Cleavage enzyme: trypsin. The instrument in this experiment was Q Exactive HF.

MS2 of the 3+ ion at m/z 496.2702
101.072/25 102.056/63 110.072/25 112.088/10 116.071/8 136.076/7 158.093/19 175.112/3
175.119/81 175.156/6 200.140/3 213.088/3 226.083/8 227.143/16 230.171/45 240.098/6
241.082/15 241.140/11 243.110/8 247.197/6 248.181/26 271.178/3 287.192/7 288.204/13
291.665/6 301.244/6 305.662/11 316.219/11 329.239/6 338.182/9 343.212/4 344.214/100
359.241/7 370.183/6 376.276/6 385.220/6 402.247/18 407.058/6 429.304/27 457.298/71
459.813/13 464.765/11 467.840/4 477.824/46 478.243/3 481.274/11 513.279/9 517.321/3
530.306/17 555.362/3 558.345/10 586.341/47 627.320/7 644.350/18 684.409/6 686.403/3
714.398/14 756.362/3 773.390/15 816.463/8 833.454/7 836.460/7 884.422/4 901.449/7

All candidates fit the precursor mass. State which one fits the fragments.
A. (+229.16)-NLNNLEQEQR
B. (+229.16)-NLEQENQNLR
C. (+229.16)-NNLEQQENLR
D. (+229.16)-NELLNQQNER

Best fit: B
Matched b and y ions stand at 3 for A, 11 for B, 4 for C and 4 for D.

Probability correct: 0.99
Assigned peaks: Q immonium (101.072), E immonium (102.056), R-NH3 immonium (112.088), y1-NH3 (158.093), y1 (175.119), cleaved tag (230.171), int. NQ (243.110), y2-NH3 (271.178), y2 (288.204), a1 (316.219), b1 (344.214), y3-NH3 (385.220), y3 (402.247), a2 (429.304), b2 (457.298), y4-NH3 (513.279), y4 (530.306), a3 (558.345), b3 (586.341), y5-NH3 (627.320), y5 (644.350), a4 (686.403), b4 (714.398), y6-NH3 (756.362), y6 (773.390), y7-NH3 (884.422), y7 (901.449)